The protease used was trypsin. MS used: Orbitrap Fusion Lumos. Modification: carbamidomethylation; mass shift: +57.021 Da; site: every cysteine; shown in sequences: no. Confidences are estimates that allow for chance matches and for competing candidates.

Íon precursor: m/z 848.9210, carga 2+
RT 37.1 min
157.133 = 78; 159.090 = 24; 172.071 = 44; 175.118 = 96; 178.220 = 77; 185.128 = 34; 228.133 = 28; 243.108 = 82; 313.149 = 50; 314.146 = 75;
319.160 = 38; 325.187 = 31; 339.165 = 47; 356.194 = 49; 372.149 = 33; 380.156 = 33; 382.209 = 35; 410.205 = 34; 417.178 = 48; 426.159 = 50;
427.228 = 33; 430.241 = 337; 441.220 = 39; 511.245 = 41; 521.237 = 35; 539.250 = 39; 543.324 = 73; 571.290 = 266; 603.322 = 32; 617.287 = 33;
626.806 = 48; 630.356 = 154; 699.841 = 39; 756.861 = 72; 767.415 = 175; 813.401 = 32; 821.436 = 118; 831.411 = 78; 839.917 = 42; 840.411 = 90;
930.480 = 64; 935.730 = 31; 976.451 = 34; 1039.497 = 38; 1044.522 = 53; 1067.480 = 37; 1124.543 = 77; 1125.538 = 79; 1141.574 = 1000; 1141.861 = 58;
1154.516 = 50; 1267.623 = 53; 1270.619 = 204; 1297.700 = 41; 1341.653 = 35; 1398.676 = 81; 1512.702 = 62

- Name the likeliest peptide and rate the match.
  ALNGAEPNYHSLPSAR (99%)

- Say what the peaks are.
  157.133 -> a2; 172.071 -> internal NG; 175.118 -> y1; 185.128 -> b2; 228.133 -> internal LN; 243.108 -> internal NGA; 339.165 -> b4-NH3; 356.194 -> b4; 372.149 -> internal NGAE; 410.205 -> b5-NH3; 427.228 -> b5; 430.241 -> y4; 539.250 -> b6-NH3; 543.324 -> y5; 571.290 -> y10 2+; 626.806 -> y11-H2O 2+; 630.356 -> y6; 699.841 -> y13 2+; 756.861 -> y14 2+; 767.415 -> y7; 813.401 -> y15 2+; 839.917 -> p-H2O 2+; 840.411 -> p-NH3 2+; 930.480 -> y8; 1039.497 -> a10; 1044.522 -> y9; 1067.480 -> b10; 1124.543 -> y10-NH3; 1125.538 -> y10-NH3 M+1; 1141.574 -> y10; 1154.516 -> b11; 1270.619 -> y11; 1341.653 -> y12; 1398.676 -> y13; 1512.702 -> y14

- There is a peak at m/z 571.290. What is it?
  m/z 571.290 is y10 2+: the last 10 residues (PNYHSLPSAR), charge 2+.

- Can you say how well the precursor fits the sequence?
  With a calculated m/z of 848.9237, the error comes to -3.2 ppm.

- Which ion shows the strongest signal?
  The peak at m/z 1141.574 is the ion y10, which here means the last 10 residues (PNYHSLPSAR), charge 1+.